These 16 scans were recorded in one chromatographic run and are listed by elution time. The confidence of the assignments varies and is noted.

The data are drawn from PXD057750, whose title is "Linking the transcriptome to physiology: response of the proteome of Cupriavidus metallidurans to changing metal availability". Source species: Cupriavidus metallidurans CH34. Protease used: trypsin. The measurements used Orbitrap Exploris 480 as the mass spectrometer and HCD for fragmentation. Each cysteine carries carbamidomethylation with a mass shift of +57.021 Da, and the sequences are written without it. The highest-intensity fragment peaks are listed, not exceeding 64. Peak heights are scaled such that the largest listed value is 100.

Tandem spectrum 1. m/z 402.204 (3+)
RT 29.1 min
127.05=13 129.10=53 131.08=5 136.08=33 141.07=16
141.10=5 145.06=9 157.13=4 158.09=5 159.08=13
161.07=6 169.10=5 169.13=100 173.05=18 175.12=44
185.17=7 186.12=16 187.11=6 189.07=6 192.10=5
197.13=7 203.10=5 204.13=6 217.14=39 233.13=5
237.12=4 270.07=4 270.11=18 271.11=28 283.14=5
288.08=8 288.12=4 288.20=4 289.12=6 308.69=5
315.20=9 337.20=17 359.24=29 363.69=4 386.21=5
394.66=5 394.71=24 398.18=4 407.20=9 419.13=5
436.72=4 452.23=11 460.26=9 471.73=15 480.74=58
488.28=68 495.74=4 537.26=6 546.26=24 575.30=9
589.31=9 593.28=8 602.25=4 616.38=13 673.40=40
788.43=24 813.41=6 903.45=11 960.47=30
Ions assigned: 175.12: y1; 288.20: y2; 359.24: y3; 488.28: y4; 616.38: y5; 308.69: y5^2+; 673.40: y6; 337.20: y6^2+; 788.43: y7; 394.71: y7^2+; 903.45: y8; 452.23: y8^2+; 960.47: y9; 480.74: y9^2+; 546.26: y10^2+; 158.09: y1-NH3; 386.21: y7-NH3^2+; 471.73: y9-H2O^2+; 537.26: y10-H2O^2+; 217.14: a2; 145.06: int GD-CO; 161.07: int MG-CO; 173.05: int GD; 186.12: int GK; 189.07: int MG; 288.08: int GDD; 419.13: int MGDD
Candidate sequences:
  LMGDDGKEAIR: 99%

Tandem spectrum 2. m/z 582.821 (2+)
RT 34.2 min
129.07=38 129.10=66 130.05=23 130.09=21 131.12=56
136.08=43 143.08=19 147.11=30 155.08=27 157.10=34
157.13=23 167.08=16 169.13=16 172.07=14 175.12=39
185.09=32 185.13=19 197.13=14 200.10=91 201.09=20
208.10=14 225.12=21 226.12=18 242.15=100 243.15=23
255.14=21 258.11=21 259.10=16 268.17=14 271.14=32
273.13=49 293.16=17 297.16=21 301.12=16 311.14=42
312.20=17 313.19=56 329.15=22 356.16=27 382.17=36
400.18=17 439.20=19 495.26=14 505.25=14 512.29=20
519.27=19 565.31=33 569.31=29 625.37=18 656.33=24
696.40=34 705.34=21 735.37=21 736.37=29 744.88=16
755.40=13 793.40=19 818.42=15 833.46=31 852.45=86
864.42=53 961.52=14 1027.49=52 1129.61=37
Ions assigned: 175.12: y1; 569.31: y5; 656.33: y6; 755.40: y7; 852.45: y8; 185.13: b2; 313.19: b3; 157.13: a2
Candidate sequences:
  LAQPVSPAPER: 99%

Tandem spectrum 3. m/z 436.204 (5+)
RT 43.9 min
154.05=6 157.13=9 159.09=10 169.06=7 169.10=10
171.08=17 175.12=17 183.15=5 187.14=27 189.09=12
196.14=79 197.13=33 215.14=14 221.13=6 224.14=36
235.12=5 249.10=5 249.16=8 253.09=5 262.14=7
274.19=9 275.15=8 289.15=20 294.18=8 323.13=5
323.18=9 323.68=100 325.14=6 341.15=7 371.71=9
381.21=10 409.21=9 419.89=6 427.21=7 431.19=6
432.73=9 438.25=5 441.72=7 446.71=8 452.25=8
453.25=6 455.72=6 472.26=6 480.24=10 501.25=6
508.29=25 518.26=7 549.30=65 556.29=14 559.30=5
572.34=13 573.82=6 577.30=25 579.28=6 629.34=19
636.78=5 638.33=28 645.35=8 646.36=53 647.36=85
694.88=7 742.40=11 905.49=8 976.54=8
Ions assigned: 175.12: y1; 274.19: y2; 508.29: y4; 645.35: y5; 323.18: y5^2+; 742.40: y6; 371.71: y6^2+; 579.28: y9^2+; 636.78: b10^2+; 189.09: a2; 159.09: imm(W)
Candidate sequences:
  SEHWHTLEHDYPHAYVR: 90%

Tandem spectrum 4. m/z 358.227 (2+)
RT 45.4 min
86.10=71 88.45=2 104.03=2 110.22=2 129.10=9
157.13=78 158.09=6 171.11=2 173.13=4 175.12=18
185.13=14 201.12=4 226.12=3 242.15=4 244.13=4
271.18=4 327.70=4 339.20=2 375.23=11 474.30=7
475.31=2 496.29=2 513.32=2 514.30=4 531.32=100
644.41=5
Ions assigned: 175.12: y1; 375.23: y3; 474.30: y4; 531.32: y5; 644.41: y6; 185.13: b2; 242.15: b3; 158.09: y1-NH3; 271.18: y2-NH3; 513.32: y5-H2O; 514.30: y5-NH3; 157.13: a2; 171.11: int LG; 173.13: int SL-CO; 201.12: int SL; 226.12: int GVS-H2O; 244.13: int GVS; 86.10: imm(L/I)
Candidate sequences:
  ALGVSLR: 99%

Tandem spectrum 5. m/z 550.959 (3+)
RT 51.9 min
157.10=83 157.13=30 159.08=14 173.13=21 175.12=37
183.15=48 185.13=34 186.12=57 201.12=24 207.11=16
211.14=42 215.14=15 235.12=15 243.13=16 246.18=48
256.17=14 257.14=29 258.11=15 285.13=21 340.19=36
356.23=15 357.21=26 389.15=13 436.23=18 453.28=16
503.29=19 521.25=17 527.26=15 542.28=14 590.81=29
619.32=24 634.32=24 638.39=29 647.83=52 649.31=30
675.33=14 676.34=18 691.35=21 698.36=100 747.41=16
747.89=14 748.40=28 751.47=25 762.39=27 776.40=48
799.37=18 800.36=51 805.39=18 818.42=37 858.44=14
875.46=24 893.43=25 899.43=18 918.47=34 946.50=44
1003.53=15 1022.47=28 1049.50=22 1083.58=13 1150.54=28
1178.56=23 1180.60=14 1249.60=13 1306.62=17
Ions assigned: 246.18: y2; 503.29: y4; 634.32: y5; 747.41: y6; 875.46: y7; 946.50: y8; 1083.58: y9; 542.28: y9^2+; 1180.60: y10; 590.81: y10^2+; 619.32: y11^2+; 647.83: y12^2+; 698.36: y13^2+; 747.89: y14^2+; 157.10: b2; 256.17: b3; 357.21: b4; 776.40: b9; 356.23: y3-H2O; 858.44: y7-NH3; 389.15: int MEQ
Candidate sequences:
  VGVTGGPHAQIMEQVK: 99%

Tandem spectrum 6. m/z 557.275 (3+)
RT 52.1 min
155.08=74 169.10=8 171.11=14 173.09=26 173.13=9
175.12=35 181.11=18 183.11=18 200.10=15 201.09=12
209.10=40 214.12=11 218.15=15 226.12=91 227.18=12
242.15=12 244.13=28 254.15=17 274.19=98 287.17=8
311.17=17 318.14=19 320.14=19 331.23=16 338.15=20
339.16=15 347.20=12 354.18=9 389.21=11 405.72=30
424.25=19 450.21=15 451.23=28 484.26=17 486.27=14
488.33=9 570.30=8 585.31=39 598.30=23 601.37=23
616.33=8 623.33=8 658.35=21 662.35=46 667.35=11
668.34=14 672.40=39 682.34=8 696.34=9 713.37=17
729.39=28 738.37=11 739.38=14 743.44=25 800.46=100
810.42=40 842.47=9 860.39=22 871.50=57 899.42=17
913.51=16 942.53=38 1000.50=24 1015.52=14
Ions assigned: 175.12: y1; 347.20: y3; 484.26: y4; 585.31: y5; 713.37: y6; 810.42: y7; 405.72: y7^2+; 209.10: b2; 338.15: b3; 451.23: b4; 226.12: b4^2+; 598.30: b5; 860.39: b7; 696.34: y6-NH3; 320.14: b3-H2O; 181.11: a2; 570.30: a5
Candidate sequences:
  HAEIFFDPQTHTAR: 99%
Probable second peptide in the scan: ATAAGAALVDVR [z=2] - 173.09: b2; 244.13: b3; 274.19: y2; 389.21: y3; 601.37: y5; 672.40: y6; 743.44: y7; 800.46: y8; 871.50: y9; 942.53: y10

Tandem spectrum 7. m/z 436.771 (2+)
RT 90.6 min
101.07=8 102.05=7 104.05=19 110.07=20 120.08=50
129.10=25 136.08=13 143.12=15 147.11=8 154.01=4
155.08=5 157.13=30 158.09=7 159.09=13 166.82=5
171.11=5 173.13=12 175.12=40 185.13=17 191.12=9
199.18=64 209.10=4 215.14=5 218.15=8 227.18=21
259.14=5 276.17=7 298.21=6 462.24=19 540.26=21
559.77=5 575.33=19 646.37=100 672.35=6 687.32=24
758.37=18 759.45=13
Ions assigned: 175.12: y1; 276.17: y2; 462.24: y3; 575.33: y4; 646.37: y5; 759.45: y6; 227.18: b2; 298.21: b3; 158.09: y1-NH3; 199.18: a2; 157.13: int LA-CO; 185.13: int LA; 159.09: imm(W)
Candidate sequences:
  LLALWTR: 99%

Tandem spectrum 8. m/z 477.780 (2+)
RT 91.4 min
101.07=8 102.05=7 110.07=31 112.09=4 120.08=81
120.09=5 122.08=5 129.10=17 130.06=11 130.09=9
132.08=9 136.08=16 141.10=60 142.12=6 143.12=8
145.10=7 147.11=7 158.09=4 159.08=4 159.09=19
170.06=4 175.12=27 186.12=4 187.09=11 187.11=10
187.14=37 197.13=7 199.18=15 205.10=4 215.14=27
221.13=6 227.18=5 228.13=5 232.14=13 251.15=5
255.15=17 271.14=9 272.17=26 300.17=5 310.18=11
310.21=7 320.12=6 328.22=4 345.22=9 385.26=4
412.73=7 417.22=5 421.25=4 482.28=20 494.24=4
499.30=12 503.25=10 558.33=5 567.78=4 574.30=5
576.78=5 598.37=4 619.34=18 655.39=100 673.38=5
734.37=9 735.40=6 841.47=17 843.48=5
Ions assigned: 175.12: y1; 272.17: y2; 385.26: y3; 499.30: y4; 598.37: y5; 655.39: y6; 841.47: y7; 300.17: b2; 158.09: y1-NH3; 255.15: y2-NH3; 482.28: y4-NH3; 412.73: y7-NH3^2+; 271.14: int GVN; 112.09: imm(R-NH3); 159.09: imm(W)
Candidate sequences:
  LWGVNLPR: 99%
Probable second peptide in the scan: LTLINTTFGDVDHHLGR [z=4] - 215.14: b2; 232.14: y2; 328.22: b3; 345.22: y3; 619.34: y5; 734.37: y6

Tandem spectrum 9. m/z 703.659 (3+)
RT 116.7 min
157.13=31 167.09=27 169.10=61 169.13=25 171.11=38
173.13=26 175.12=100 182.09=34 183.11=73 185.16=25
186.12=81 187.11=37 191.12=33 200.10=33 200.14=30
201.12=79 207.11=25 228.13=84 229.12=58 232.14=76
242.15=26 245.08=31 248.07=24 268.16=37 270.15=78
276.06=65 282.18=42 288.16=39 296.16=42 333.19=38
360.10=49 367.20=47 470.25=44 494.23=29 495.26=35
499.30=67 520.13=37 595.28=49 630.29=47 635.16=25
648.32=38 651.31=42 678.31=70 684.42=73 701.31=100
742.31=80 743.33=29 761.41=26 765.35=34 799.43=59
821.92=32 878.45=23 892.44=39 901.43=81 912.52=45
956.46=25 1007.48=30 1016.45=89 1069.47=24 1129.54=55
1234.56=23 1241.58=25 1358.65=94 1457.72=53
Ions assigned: 175.12: y1; 232.14: y2; 494.23: y4; 595.28: y5; 742.31: y6; 956.46: y8; 1234.56: y10; 288.16: b3; 1007.48: y9-CH4SO; 1241.58: y11-CH4SO; 270.15: b3-H2O
Candidate sequences:
  SSLICGSVAYDTIM[+15.9949]TFDGR: 90%

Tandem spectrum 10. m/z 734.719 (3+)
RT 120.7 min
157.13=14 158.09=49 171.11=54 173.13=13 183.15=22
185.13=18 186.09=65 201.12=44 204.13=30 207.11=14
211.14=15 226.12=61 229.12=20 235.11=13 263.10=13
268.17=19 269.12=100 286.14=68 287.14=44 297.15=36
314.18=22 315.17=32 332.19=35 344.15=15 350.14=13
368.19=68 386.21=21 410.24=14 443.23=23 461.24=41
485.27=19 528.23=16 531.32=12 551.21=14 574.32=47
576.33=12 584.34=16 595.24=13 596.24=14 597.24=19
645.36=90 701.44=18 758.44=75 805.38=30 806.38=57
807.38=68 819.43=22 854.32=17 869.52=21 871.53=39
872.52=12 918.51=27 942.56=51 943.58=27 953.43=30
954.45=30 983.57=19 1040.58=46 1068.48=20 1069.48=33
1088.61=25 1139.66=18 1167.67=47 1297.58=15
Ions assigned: 204.13: y2; 332.19: y3; 461.24: y4; 574.32: y5; 645.36: y6; 758.44: y7; 871.53: y8; 942.56: y9; 1167.67: y11; 584.34: y11^2+; 186.09: b2; 287.14: b3; 386.21: b4; 485.27: b5; 315.17: y3-NH3; 443.23: y4-H2O; 314.18: y6-H2O^2+; 269.12: b3-H2O; 368.19: b4-H2O; 158.09: a2; 157.13: int AL-CO; 173.13: int TV-CO; 185.13: int AL; 201.12: int TV; 207.11: int SF-CO; 226.12: int PQ; 235.11: int SF; 263.10: int FD; 297.15: int PQA; 350.14: int SFD; 410.24: int PQAL
Candidate sequences:
  NATVVSFDNSPQALLALEQGK: 99%

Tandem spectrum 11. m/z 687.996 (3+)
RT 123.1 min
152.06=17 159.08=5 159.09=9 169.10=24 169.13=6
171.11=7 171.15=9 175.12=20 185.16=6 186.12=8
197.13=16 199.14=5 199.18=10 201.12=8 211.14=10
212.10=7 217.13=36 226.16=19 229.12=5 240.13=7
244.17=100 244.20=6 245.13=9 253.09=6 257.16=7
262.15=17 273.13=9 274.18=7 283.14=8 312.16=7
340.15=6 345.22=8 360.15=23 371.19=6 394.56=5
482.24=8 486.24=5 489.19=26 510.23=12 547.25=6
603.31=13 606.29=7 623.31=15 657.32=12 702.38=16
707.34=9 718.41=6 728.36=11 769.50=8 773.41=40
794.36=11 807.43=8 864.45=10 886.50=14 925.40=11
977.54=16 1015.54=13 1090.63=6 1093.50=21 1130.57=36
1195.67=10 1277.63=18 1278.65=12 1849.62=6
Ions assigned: 175.12: y1; 262.15: y2; 606.29: y6; 707.34: y7; 794.36: y8; 925.40: y9; 1093.50: y11; 547.25: y11^2+; 245.13: y2-NH3; 360.15: y3-NH3; 159.09: imm(W)
Candidate sequences:
  QMWDVPVIPAMSTGATDSR: 90%

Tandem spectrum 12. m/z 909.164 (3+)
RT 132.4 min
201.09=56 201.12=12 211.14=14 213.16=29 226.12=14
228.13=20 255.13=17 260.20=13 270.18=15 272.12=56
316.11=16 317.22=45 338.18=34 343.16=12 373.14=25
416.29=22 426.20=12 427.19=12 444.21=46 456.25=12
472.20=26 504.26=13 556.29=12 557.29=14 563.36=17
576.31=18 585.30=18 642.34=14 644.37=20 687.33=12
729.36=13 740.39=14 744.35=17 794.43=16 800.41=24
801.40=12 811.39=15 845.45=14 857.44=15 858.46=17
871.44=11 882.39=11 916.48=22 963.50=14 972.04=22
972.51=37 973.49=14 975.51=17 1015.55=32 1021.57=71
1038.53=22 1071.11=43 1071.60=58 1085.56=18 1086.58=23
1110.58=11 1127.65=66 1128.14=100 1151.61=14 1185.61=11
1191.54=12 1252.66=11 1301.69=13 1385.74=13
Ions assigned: 260.20: y2; 317.22: y3; 416.29: y4; 563.36: y5; 858.46: y15^2+; 972.04: y17^2+; 1021.57: y18^2+; 1071.11: y19^2+; 1127.65: y20^2+; 201.09: b2; 316.11: b3; 373.14: b4; 472.20: b5; 585.30: b6; 338.18: y6-NH3^2+; 444.21: a5; 557.29: a6; 270.18: int GVL; 272.12: int DGV; 456.25: int VQVE; 1128.14: y20^2+ iso1
Candidate sequences:
  AEDGVLVVQVEERPAISQLEFVGIK: 99%
Probable second peptide in the scan: AGVKPDQVSEVIMGQVLTAASGQNPAR [z=3] - 228.13: b3; 642.34: y6; 729.36: y7; 871.44: y9; 1110.58: b11

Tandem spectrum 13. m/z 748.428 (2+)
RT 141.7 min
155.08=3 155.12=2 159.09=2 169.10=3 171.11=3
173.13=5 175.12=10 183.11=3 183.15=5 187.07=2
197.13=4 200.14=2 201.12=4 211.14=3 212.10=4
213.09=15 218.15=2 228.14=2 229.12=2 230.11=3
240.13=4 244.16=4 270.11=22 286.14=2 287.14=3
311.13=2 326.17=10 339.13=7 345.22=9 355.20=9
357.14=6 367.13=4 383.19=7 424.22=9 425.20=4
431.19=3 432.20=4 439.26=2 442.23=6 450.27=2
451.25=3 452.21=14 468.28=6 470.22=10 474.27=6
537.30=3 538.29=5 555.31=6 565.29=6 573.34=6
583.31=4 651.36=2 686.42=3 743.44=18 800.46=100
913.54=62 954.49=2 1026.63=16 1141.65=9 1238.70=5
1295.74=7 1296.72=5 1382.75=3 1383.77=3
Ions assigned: 175.12: y1; 345.22: y3; 474.27: y4; 573.34: y5; 686.42: y6; 743.44: y7; 800.46: y8; 913.54: y9; 1026.63: y10; 1141.65: y11; 1238.70: y12; 1295.74: y13; 1382.75: y14; 201.12: b2; 355.20: b4; 470.22: b5; 583.31: b6; 183.11: b2-H2O; 240.13: b3-H2O; 452.21: b5-H2O; 565.29: b6-H2O; 173.13: a2; 442.23: a5; 555.31: a6; 155.08: int GP; 171.11: int LG; 187.07: int EG; 213.09: int PD; 228.14: int LGG; 229.12: int DL; 270.11: int GPD; 286.14: int VEG; 326.17: int PDL; 357.14: int SGPD; 383.19: int GPDL; 439.26: int PDLL
Candidate sequences:
  LSGPDLLGGLVEGLR: 99%

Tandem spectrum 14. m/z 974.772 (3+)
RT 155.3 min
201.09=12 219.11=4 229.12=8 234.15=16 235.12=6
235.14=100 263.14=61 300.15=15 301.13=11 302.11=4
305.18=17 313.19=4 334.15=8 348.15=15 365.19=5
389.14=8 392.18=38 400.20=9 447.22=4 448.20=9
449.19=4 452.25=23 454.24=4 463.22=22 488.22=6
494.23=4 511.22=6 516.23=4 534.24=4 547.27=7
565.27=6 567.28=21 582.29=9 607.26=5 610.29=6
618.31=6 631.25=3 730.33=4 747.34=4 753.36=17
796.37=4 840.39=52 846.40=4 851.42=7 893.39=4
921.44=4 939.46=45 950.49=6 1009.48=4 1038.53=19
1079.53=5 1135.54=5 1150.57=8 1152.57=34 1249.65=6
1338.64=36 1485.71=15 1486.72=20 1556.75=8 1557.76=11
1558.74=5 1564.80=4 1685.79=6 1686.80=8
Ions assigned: 851.42: y7; 950.49: y8; 1079.53: y9; 1150.57: y10; 1249.65: y11; 1564.80: y14; 567.28: y10-NH3^2+
Candidate sequences:
  DPQTM[+15.9949]QEDPHYTDVVAEVASFLEER: 90%
Probable second peptide in the scan: YVEAFWNVVSWDFASK [z=2] - 234.15: y2; 263.14: b2; 305.18: y3; 392.18: b3; 452.25: y4; 463.22: b4; 610.29: b5; 753.36: y6; 796.37: b6; 840.39: y7; 939.46: y8; 1009.48: b8; 1038.53: y9; 1152.57: y10; 1338.64: y11; 1485.71: y12; 1556.75: y13; 1685.79: y14

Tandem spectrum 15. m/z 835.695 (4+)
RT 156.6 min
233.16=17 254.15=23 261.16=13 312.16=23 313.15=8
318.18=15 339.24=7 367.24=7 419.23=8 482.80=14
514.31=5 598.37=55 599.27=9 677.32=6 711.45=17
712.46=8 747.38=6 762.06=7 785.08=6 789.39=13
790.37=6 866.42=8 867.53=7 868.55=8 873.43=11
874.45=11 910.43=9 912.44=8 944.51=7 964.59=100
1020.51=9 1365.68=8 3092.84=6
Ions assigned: 598.37: y5; 711.45: y6; 867.53: y8; 964.59: y9; 482.80: y9^2+; 261.16: b2; 912.44: b9; 233.16: a2; 254.15: int PGV; 312.16: int PVD; 367.24: int LPGV
Candidate sequences:
  IFSGTSTAFGAEPNTQASPVDLALPGVLPVLNR: 60%
  anything else: 40%

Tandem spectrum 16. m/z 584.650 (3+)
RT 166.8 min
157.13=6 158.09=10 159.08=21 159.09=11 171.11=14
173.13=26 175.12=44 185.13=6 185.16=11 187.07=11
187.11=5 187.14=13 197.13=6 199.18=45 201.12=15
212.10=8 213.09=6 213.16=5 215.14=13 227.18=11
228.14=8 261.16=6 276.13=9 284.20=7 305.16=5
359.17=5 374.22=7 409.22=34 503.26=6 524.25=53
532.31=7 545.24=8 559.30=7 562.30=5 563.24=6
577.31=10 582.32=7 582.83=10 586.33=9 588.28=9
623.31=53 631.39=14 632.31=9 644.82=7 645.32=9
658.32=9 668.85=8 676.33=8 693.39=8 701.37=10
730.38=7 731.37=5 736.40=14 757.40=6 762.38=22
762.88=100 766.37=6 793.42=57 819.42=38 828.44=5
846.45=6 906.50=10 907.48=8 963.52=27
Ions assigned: 175.12: y1; 409.22: y3; 524.25: y4; 623.31: y5; 736.40: y6; 793.42: y7; 906.50: y8; 963.52: y9; 187.07: b2; 563.24: b5; 676.33: b6; 158.09: y1-NH3; 305.16: y2-NH3; 545.24: b5-H2O; 658.32: b6-H2O; 828.44: b8-H2O; 159.08: a2; 171.11: int IG; 185.16: int LV-CO; 187.14: int TL-CO; 197.13: int TL-H2O; 199.18: int LI-CO; 213.16: int LV; 215.14: int TL; 227.18: int LI; 228.14: int GLG; 276.13: int FQ; 284.20: int LIG
Candidate sequences:
  DAFQTLIGLGLVDSFR: 99%